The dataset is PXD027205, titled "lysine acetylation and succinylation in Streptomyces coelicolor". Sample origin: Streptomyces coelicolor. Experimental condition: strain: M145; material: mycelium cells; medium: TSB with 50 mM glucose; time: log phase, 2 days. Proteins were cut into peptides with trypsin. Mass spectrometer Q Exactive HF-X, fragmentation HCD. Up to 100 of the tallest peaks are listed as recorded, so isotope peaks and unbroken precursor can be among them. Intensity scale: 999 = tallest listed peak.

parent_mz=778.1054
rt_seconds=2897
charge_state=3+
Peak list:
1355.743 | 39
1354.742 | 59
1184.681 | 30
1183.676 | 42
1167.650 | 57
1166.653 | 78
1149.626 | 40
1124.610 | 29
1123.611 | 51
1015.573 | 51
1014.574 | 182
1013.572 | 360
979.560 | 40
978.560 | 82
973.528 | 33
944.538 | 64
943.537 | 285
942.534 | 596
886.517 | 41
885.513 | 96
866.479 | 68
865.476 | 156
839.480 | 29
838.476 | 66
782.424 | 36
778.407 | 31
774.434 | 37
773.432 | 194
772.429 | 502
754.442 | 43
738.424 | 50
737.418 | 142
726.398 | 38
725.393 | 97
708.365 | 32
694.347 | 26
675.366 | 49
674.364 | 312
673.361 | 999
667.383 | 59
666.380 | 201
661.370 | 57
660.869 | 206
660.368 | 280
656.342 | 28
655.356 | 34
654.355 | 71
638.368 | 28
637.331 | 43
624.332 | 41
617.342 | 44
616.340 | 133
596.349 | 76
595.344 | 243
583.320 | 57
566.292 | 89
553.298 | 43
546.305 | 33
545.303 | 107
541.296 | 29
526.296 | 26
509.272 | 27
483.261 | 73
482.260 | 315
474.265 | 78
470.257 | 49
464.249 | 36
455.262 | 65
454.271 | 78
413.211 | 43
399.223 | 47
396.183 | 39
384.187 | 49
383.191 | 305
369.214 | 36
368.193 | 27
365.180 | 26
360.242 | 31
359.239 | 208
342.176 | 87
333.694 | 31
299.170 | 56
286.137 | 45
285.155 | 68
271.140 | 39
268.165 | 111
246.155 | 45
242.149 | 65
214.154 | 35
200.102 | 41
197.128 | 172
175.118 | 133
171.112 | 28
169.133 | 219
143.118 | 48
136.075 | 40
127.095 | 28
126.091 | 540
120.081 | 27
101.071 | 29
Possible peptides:
* PVADVIAAQLGNK[+42.0106]AGLVGAADLAR 0.99
Modified residues: acetylation on K13; Molecular formula: C102H174N30O32; Calculated mass: 2331.2910 Da; Explained intensity: 87%; Bonds covered: 21 of 23; From protein: Glucokinase (glkA, P0A4E1); Location: 288-311; Protein's organism: Streptomyces coelicolor; Stretches of unproven order: P1-V2, G11-N12
Peak identities: {"175.118": "y1", "246.155": "y2", "359.239": "y3", "474.265": "y4", "545.303": "y5", "616.340": "y6", "673.361": "y7", "772.429": "y8", "885.513": "y9", "942.534": "y10", "1013.572": "y11", "1183.676": "y12", "1354.742": "y14", "197.128": "b2", "268.165": "b3", "383.191": "b4", "482.260": "b5", "595.344": "b6", "666.380": "b7", "737.418": "b8", "865.476": "b9", "978.560": "b10", "1149.626": "b12", "660.368": "b13^2+", "1166.653": "y12-NH3", "365.180": "b4-H2O", "464.249": "b5-H2O", "169.133": "a2", "171.112": "int. VA", "200.102": "int. AQ", "214.154": "int. QL-CO", "242.149": "int. QL", "271.140": "int. AAQ", "285.155": "int. NK[+42.0106]", "286.137": "int. VAD", "299.170": "int. QLG", "342.176": "int. GNK[+42.0106]", "399.223": "int. ADVI", "413.211": "int. QLGN", "455.262": "int. LGNK[+42.0106]", "101.071": "Imm-Q", "126.091": "Imm-K(ac)-NH3", "143.118": "Imm-K(ac)", "127.095": "Imm-K(ac)-NH3 isotope", "360.242": "y3 isotope", "483.261": "b5 isotope", "546.305": "y5 isotope", "596.349": "b6 isotope", "617.342": "y6 isotope", "660.869": "b13^2+ isotope", "661.370": "b13^2+ 2nd isotope", "667.383": "b7 isotope", "674.364": "y7 isotope", "675.366": "y7 2nd isotope", "738.424": "b8 isotope", "773.432": "y8 isotope", "774.434": "y8 2nd isotope", "866.479": "b9 isotope", "886.517": "y9 isotope", "943.537": "y10 isotope", "944.538": "y10 2nd isotope", "979.560": "b10 isotope", "1014.574": "y11 isotope", "1015.573": "y11 2nd isotope", "1167.650": "y12-NH3 isotope", "1184.681": "y12 isotope", "1355.743": "y14 isotope"}